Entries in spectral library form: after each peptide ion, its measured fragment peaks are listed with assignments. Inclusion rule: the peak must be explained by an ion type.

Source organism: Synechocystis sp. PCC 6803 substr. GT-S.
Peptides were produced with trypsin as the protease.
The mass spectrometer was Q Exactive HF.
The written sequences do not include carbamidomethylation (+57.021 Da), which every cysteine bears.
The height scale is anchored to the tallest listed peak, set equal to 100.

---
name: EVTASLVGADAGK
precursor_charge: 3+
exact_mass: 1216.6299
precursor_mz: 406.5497
peakList:
  518.256: 100  # y6
  86.097: 57  # Imm-L/I
  275.171: 25  # y3
  204.134: 20  # y2
  617.324: 18  # y7
  390.197: 18  # y4
  147.113: 18  # y1
  312.155: 16  # b3-H2O
  201.123: 16  # a2
  470.223: 15  # b5-H2O
  129.102: 13  # y1-H2O
  244.092: 10  # int(GAD)
  461.235: 9  # y5
  383.190: 8  # b4-H2O
  583.305: 6  # b6-H2O
  211.107: 5  # b2-H2O
  130.086: 5  # y1-NH3
  186.122: 4  # y2-H2O
  309.165: 4  # y7 2+
  315.131: 3  # int(GADA)
  817.438: 3  # y9
Est. probability: 99%

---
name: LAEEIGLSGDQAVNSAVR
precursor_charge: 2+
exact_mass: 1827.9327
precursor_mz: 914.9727
peakList:
  1273.650: 100  # y13
  1103.541: 97  # y11
  1016.513: 57  # y10
  443.213: 53  # b4
  185.128: 24  # b2
  1217.637: 23  # y12 isotope
  613.323: 23  # b6
  546.300: 22  # y5
  1216.629: 19  # y12
  330.129: 18  # int(AEE)
  844.466: 18  # y8
  1386.728: 17  # y14
  314.172: 17  # b3
  175.119: 15  # y1
  528.305: 10  # a5
  259.091: 9  # int(EE)
  693.875: 8  # y14 2+
  726.401: 8  # b7
  432.254: 7  # y4
  645.369: 7  # y6
  556.296: 7  # b5
  201.087: 7  # int(AE)
  345.227: 6  # y3
  372.177: 6  # int(EEI)
  905.974: 5  # precursor-H2O 2+
  415.219: 5  # a4
Est. probability: 99%

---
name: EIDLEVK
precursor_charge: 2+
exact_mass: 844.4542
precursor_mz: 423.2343
peakList:
  72.081: 100  # Imm-V
  86.097: 58  # Imm-L/I
  603.334: 41  # y5
  246.181: 22  # y2
  215.139: 20  # a2
  147.113: 18  # y1
  357.213: 18  # y3-H2O
  488.307: 13  # y4
  225.123: 13  # b2-H2O
  358.162: 12  # b3
  375.222: 11  # y3
  340.149: 9  # b3-H2O
  88.040: 7  # Imm-D
  84.045: 7  # Imm-E-H2O
  243.133: 6  # b2
  130.086: 6  # y1-NH3
  102.055: 5  # a1
  129.102: 5  # y1-H2O
  84.081: 2  # Imm-K-NH3
  585.321: 2  # y5-H2O
Est. probability: 99%

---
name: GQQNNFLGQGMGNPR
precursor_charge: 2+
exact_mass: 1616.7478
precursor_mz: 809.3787
peakList:
  816.376: 100  # y8
  929.462: 53  # y9
  631.297: 43  # y6
  272.172: 42  # y2
  443.236: 27  # y4
  1076.538: 25  # y10
  1304.610: 24  # y12
  186.087: 19  # b2
  759.357: 19  # y7
  1190.568: 18  # y11
  525.206: 15  # b5-NH3
  800.880: 13  # precursor-NH3 2+
  708.336: 12  # y13-NH3 2+
  785.359: 12  # b7-NH3
  802.387: 11  # b7
  672.278: 10  # b6-NH3
  314.145: 10  # b3
  1432.692: 9  # y13
  175.119: 8  # y1
  689.303: 6  # b6
  243.108: 5  # int(QN)
  799.362: 5  # y8-NH3
  574.284: 5  # y5
  169.060: 4  # b2-NH3
  800.385: 4  # precursor-H2O 2+
  297.119: 4  # b3-NH3
  912.436: 4  # y9-NH3
  386.217: 4  # y3
  859.406: 4  # b8
  376.159: 3  # int(NNF)
  542.238: 3  # b5
  1346.578: 3  # b13
  784.367: 3  # b7-H2O
Est. probability: 99%

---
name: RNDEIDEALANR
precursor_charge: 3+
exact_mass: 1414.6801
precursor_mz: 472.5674
peakList:
  360.199: 100  # y3
  515.221: 88  # b4
  544.320: 54  # y5
  743.330: 50  # b6
  872.372: 45  # b7
  102.055: 37  # Imm-E
  628.304: 36  # b5
  245.077: 34  # int(DE)
  943.411: 33  # b8
  175.119: 25  # y1
  788.388: 22  # y7
  673.362: 21  # y6
  386.178: 18  # b3
  289.161: 17  # y2
  157.134: 13  # int(AL-CO)
  185.128: 11  # int(AL)
  272.136: 9  # y2-NH3
  217.081: 8  # int(DE-CO)
  237.145: 7  # y4 2+
  229.117: 7  # int(ID)
  343.173: 7  # y3-NH3
  655.353: 6  # y6-H2O
  487.225: 5  # a4
  600.309: 5  # a5
  316.113: 5  # int(DEA)
  915.415: 5  # a8
  456.257: 4  # y4-NH3
  925.401: 4  # b8-H2O
  610.294: 3  # b5-H2O
  844.377: 3  # a7
  158.091: 3  # y1-NH3
  342.187: 2  # y3-H2O
  314.656: 2  # b5 2+
  201.088: 2  # int(EA)
Est. probability: 99%